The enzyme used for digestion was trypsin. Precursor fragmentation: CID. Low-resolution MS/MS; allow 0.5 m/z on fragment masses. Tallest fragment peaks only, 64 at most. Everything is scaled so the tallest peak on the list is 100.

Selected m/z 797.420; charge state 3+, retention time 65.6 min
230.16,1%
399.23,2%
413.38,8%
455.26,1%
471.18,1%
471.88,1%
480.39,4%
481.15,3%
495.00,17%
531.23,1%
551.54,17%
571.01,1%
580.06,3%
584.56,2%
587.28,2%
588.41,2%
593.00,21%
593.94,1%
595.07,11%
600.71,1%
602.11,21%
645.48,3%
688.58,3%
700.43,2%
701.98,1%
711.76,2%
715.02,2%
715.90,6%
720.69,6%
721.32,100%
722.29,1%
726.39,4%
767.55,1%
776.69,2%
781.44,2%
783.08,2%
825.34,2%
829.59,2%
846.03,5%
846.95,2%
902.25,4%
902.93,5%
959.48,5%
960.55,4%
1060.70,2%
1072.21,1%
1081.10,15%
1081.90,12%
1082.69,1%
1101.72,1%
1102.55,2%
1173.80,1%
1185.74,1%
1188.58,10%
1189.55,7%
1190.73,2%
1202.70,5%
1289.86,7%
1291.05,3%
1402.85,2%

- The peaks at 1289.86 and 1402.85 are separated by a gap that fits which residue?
  The gap is 112.99, which matches leucine or isoleucine (L/I), residue mass 113.08.

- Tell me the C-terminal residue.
  Asparagine, written N.

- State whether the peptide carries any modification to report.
  Yes, this peptide has a TMT 6/10/11-plex tag on the N-terminus, carbamidomethylation on C2 and a TMT 6/10/11-plex tag on K14.

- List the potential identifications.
  [+229.1629]-IC[+57.0215]ANHYITPMMELK[+229.1629]PN
Confidence: 0.99
Alternative assignments: n/a

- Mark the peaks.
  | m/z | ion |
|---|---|
| 413.38 | b5++ |
| 495.00 | b6++ |
| 551.54 | b7++ |
| 587.28 | y3 |
| 593.00 | b8-H2O++ |
| 595.07 | y8++ |
| 602.11 | b8++ |
| 645.48 | y9++ |
| 688.58 | b4 |
| 715.90 | b10++ |
| 721.32 | b14+++ |
| 781.44 | b11++ |
| 825.34 | b5 |
| 829.59 | y5 |
| 846.03 | b12++ |
| 1081.10 | b14++ |
| 1188.58 | y8 |
| 1189.55 | y8 isotope |
| 1202.70 | b8 |
| 1289.86 | y9 |
| 1291.05 | y9 isotope |
| 1402.85 | y10 |